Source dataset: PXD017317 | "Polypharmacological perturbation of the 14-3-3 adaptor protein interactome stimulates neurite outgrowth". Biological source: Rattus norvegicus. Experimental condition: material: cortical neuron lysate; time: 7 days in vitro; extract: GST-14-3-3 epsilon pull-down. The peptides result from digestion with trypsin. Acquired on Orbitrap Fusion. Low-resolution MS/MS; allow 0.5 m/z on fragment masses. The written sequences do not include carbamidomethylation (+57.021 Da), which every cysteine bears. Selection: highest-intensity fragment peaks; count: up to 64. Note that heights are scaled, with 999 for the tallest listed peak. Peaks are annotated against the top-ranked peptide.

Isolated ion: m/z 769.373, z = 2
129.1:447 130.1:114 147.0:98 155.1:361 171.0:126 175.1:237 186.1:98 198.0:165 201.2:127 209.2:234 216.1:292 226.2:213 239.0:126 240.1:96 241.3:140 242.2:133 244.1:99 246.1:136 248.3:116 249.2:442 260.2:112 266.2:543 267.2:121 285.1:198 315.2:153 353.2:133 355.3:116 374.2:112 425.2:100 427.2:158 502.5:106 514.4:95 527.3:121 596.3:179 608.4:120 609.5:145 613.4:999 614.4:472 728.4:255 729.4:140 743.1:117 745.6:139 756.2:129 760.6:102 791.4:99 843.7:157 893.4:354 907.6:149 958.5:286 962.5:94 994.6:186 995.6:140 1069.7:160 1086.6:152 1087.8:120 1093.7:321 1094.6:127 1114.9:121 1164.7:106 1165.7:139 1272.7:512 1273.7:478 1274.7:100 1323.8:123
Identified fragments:
175.1: y1 +R
246.1: y2 +A
613.4: y7
728.4: y8 +D
958.5: y10 +TE
1086.6: y11 +Q
1272.7: y13 +SV
266.2: b2 +HQ
353.2: b3 +S
249.2: b2-NH3
760.6: precursor-H2O^2+
614.4: y7 iso1
729.4: y8 iso1
1087.8: y11 iso1
1273.7: y13 iso1
Candidate: HQSVQTEDGPGGVAR (confident)
Modifications: none
Cleavages seen: 8 of 14
Residues whose order the peaks leave open: H1-Q2, T6-E7, G9-V13